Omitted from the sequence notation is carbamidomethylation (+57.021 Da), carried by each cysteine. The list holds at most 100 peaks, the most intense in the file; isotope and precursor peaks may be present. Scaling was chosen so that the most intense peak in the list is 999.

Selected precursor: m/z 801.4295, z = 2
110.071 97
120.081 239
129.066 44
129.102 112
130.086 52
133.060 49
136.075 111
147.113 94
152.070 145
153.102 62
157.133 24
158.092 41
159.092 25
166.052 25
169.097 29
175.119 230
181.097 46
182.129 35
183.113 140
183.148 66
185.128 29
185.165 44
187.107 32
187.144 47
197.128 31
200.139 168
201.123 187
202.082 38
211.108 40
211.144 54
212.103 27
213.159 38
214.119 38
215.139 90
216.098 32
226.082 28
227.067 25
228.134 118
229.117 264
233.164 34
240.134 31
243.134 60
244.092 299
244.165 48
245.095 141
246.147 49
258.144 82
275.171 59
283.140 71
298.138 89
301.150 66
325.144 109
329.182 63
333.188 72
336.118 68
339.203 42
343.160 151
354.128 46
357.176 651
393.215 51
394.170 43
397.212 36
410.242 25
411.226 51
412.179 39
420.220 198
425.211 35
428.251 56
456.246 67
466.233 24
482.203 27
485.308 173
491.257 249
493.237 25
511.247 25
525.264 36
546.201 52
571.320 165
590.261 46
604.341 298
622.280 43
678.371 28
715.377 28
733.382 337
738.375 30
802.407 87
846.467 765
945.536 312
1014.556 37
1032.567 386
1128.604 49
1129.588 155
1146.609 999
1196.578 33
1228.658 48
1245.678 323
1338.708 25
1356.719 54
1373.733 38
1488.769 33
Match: IDQVNSVLELASSAR
Probability correct: 99%
Alternative assignments: none close
Elemental formula: C67H116N20O25
Matched intensity: 68%
Cleavages seen: 13 of 14
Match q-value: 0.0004
Taxon: Spodoptera frugiperda
Marked peaks:
internal LA-CO: 157.133
y1-NH3: 158.092
internal SV-H2O: 169.097
y1: 175.119
internal LA: 185.128
internal VL-CO: 185.165
internal SV: 187.107
internal QV-CO: 200.139
a2: 201.123
internal NS: 202.082
b2-H2O: 211.108
internal VL: 213.159
internal VN: 214.119
internal LE-CO: 215.139
internal DQ-CO: 216.098
internal QV: 228.134
b2: 229.117
internal LE: 243.134
internal DQ: 244.092
internal VNS-H2O: 283.140
internal VNS: 301.150
a3: 329.182
y3: 333.188
internal DQV: 343.160
b3: 357.176
y4: 420.220
a4: 428.251
b4: 456.246
y5: 491.257
y6: 604.341
y13-H2O(2+): 678.371
y7-H2O: 715.377
y7: 733.382
b7-H2O: 738.375
y8: 846.467
y9: 945.536
y10-H2O: 1014.556
y10: 1032.567
y11-H2O: 1128.604
y11-NH3: 1129.588
y11: 1146.609
y12-NH3: 1228.658
y12: 1245.678
y13: 1373.733
y14: 1488.769

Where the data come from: The study covers Spodoptera frugiperda and Trichoplusia ni. The sample: strain: Sf21; material: cells; extract: tryptic peptides, high pH reversed-phase prefractionated; method: MaxQuant Andromeda peak list, HCD FTMS. The proteins had been digested by trypsin. Where isotope peaks gave a fragment's charge, it was converted to its singly charged m/z.